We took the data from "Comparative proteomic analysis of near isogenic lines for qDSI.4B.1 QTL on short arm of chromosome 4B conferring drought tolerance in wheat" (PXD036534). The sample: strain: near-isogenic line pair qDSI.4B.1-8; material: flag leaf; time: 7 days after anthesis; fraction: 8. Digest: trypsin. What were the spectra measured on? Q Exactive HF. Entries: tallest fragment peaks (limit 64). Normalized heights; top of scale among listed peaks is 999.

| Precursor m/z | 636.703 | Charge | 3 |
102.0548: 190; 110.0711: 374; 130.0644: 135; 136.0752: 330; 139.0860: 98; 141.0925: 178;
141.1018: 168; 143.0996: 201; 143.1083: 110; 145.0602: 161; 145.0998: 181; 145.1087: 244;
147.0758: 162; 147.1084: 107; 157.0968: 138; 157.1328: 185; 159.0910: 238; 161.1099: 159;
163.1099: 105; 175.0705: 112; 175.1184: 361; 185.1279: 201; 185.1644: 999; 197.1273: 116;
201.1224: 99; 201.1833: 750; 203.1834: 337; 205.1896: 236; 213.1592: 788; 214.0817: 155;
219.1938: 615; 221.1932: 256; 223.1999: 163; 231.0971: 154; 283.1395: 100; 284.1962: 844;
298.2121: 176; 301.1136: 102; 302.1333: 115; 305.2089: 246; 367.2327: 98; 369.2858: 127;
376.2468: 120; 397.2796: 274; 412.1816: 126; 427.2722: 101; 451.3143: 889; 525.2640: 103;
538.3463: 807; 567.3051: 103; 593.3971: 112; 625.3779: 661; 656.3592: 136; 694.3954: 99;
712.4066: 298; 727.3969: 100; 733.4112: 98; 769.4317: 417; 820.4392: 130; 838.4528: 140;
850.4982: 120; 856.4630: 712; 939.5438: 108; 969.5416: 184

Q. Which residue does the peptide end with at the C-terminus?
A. Lysine, symbol K.

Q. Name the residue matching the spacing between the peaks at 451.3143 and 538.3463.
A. Subtraction gives 87.0320, which matches the residue mass of serine (S) (87.0320).

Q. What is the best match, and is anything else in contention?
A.
  LVALLTEAGAISGSSSK[+304.2054] [99%]

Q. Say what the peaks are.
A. 102.05 imm. E; 145.06 internal SG; 147.08 internal SS-CO; 157.13 internal AL-CO; 175.07 internal SS; 185.13 internal AL; 185.16 a2; 201.12 internal IS; 213.16 b2; 231.10 internal TE; 284.20 b3; 298.21 internal ALL; 302.13 internal TEA; 305.21 tag ion; 369.29 a4; 397.28 b4; 451.31 y1; 538.35 y2; 593.40 b6-H2O; 625.38 y3; 694.40 y4-H2O; 712.41 y4; 769.43 y5; 838.45 y6-H2O; 850.50 b9-H2O; 856.46 y6; 939.54 b10; 969.54 y7

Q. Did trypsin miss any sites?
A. None present.